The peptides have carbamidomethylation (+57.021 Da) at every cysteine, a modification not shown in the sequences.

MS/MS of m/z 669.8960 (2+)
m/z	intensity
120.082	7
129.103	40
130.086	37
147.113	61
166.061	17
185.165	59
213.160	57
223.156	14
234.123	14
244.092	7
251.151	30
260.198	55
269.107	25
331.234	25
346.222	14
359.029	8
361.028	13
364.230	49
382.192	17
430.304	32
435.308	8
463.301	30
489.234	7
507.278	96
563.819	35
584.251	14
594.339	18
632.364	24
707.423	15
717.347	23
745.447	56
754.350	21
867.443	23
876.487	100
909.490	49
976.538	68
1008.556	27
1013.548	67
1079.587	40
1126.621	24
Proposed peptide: LVIHMLSDVALK
Reliability: 99%
Modified residues: none
Elemental formula: C61H107N15O16S
Error: +2.5 ppm
Share of listed intensity explained: 77%
Backbone bonds with an ion: 9 of 11
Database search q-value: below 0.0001
Source protein: Urease subunit gamma 2 (ureA2, Q57CF0)
Residues: 11-22
Species: Brucella abortus
Neutral mass: 1337.777 Da
Order not fixed by the main ion series: L1-V2, S7-D8
Peak assignments: 129.10 y1-H2O, 130.09 y1-NH3, 147.11 y1, 185.17 a2, 213.16 b2, 223.16 int. IH-CO, 251.15 int. IH, 260.20 y2, 269.11 int. HM, 331.23 y3, 382.19 int. IHM, 430.30 y4, 435.31 a4, 463.30 b4, 507.28 y9^2, 563.82 y10^2, 594.34 b5, 632.36 y6, 707.42 b6, 745.45 y7, 876.49 y8, 909.49 b8, 1008.56 b9, 1013.55 y9, 1079.59 b10

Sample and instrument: The sample under study is from Brucella abortus. Sample conditions: strain: 104-M; material: cells. Protease: trypsin. The mass spectrometer was Q Exactive.